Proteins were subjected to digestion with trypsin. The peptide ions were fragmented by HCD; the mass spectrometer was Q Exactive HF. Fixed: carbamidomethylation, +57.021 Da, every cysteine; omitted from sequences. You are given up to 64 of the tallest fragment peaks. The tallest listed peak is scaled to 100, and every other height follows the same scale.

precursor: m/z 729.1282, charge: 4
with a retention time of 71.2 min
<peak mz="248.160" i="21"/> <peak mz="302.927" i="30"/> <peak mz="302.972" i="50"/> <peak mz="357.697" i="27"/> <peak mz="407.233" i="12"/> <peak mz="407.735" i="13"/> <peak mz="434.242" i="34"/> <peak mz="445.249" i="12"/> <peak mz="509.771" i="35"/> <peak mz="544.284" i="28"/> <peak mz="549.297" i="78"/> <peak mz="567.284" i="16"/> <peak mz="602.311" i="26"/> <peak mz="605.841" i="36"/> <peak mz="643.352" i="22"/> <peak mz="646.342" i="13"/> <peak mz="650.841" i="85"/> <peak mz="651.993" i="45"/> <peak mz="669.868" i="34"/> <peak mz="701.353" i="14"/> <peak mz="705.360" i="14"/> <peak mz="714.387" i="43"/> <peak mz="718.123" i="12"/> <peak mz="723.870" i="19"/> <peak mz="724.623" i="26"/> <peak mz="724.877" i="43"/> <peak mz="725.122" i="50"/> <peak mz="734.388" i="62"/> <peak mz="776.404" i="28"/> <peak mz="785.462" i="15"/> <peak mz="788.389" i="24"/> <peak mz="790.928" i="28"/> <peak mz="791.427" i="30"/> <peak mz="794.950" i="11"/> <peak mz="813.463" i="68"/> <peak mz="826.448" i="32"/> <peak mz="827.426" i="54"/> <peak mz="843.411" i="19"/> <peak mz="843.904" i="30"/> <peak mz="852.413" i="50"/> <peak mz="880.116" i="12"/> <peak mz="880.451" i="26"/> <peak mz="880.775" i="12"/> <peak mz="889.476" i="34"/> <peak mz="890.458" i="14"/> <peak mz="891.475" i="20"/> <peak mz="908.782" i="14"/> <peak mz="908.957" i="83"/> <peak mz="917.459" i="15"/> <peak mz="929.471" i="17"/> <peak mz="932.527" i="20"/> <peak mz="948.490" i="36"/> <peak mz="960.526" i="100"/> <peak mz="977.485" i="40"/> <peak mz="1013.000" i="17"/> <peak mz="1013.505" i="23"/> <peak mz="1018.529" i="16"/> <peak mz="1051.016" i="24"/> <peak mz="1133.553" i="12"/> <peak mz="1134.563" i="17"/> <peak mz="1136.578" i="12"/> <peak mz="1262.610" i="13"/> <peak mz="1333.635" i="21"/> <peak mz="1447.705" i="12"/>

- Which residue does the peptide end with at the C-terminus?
  Lysine, K.

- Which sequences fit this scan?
  RTSAQVAVFHLQEIAEDELARDWTK [very high]

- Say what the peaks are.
  248.160: y2 | 357.697: b7 2+ | 407.233: b8 2+ | 434.242: y3 | 445.249: y7 2+ | 509.771: y8 2+ | 544.284: b5 | 549.297: b10 2+ | 567.284: y9 2+ | 605.841: b11 2+ | 643.352: b6 | 651.993: y16 3+ | 669.868: b12 2+ | 705.360: y5 | 714.387: b7 | 723.870: y12 2+ | 724.623: parent-H2O 4+ | 724.877: parent-NH3 4+ | 725.122: parent-NH3 4+ M+1 | 734.388: b13 2+ | 776.404: y6 | 785.462: a8 | 788.389: y13 2+ | 790.928: b14 2+ | 791.427: b14 2+ M+1 | 813.463: b8 | 826.448: b15 2+ | 827.426: b22 3+ | 843.411: y14-H2O 2+ | 843.904: y14-NH3 2+ | 852.413: y14 2+ | 889.476: y7 | 908.957: y15 2+ | 932.527: a9 | 948.490: b17 2+ | 960.526: b9 | 977.485: y16 2+ | 1013.000: b18 2+ | 1013.505: b18 2+ M+1 | 1018.529: y8 | 1051.016: y17 2+ | 1133.553: y9 | 1262.610: y10 | 1333.635: y11